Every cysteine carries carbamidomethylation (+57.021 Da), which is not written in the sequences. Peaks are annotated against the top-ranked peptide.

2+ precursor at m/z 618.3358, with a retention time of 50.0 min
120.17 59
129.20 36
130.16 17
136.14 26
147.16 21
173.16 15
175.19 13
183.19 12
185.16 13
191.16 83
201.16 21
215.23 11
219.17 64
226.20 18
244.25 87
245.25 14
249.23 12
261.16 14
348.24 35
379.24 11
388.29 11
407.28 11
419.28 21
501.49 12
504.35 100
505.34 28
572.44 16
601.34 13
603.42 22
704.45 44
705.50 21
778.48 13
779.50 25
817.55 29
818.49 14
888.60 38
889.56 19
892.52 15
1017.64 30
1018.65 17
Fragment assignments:
147.16  y(1) +K
244.25  y(2) +P
407.28  y(3) +Y
504.35  y(4) +P
603.42  y(5) +V
704.45  y(6) +T
817.55  y(7) +I
888.60  y(8) +A
1017.64  y(9) +E
219.17  b(2) +AF
348.24  b(3) +E
419.28  b(4) +A
129.20  y(1)-H2O
226.20  y(2)-H2O
201.16  b(2)-H2O
191.16  a(2)
120.17  imm(F)
136.14  imm(Y)
505.34  y(4) M+1
705.50  y(6) M+1
818.49  y(7) M+1
889.56  y(8) M+1
1018.65  y(9) M+1
Sequence: AFEAITVPYPK (99%)
Mods: none
Formula: C60H90N12O16
Calculated mass: 1234.6598 Da
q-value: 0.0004
Protein: ATP synthase subunit d, mitochondrial (A0A913XA91)
Protein positions: 73-83
Species: Exaiptasia diaphana
Measured neutral mass: 1234.657 Da

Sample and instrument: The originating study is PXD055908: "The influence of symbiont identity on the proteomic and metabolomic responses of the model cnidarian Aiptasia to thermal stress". The sample derives from Exaiptasia diaphana. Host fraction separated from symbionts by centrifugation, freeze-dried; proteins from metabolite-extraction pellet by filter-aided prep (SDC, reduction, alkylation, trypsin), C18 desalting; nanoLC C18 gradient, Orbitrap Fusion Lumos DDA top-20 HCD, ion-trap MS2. Protein cleavage by trypsin. The measurements used Orbitrap Fusion Lumos as the mass spectrometer and HCD for fragmentation. Low-resolution MS/MS; allow 0.5 m/z on fragment masses.